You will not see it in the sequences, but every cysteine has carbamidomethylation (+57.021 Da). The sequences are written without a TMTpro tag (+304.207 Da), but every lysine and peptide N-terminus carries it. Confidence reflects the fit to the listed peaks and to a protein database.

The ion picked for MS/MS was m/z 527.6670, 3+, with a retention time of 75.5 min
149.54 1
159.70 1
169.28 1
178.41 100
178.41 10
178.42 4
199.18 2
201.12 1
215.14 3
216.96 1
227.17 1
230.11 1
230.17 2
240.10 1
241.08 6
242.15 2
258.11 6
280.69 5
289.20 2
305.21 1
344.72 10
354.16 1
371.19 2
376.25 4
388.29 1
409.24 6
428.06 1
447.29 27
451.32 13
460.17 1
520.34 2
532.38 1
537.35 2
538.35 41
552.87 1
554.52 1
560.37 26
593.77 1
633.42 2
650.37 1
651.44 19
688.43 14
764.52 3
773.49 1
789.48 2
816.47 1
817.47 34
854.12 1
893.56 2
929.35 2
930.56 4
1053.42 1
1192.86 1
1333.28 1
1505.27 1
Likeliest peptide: AALQELLSK, 0.99
Modifications: only the fixed ones
Chemical formula: C59[13C]14H127N13[15N]4O20
Calculated monoisotopic mass: 1579.9794 Da
Precursor error: -0.2 ppm
Matched intensity: 55%
Backbone bonds with an ion: 8 of 8
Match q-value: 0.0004
Protein's organism: Homo sapiens
Precursor neutral mass: 1579.979 Da
Order taken from the database: none
Ion assignments: {"538.35": "y2", "817.47": "b5", "447.29": "b2", "560.37": "b3", "651.44": "y3", "688.43": "b4", "451.32": "y1", "258.11": "internal QE", "376.25": "b1", "930.56": "b6", "764.52": "y4", "893.56": "y5", "520.34": "y2-H2O", "242.15": "internal LQ", "789.48": "a5", "199.18": "internal LL-CO", "633.42": "y3-H2O", "371.19": "internal LQE", "240.10": "internal QE-H2O", "201.12": "internal LS", "305.21": "whole tag", "227.17": "internal LL", "230.11": "internal QE-CO", "532.38": "a3"}

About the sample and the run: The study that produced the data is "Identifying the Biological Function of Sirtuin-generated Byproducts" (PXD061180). The sample analysed here came from Homo sapiens. Conditions of this sample: strain: HCT116; material: cell lysate; extract: soluble fraction after 48-58 °C heat gradient; multiplexed treatments: water control, O-acetyl-ADP-ribose, ADP-ribose, nicotinamide, NAD, AMP (1 mM each). Proteins were subjected to digestion with trypsin. Acquisition: HCD on Orbitrap Fusion Lumos.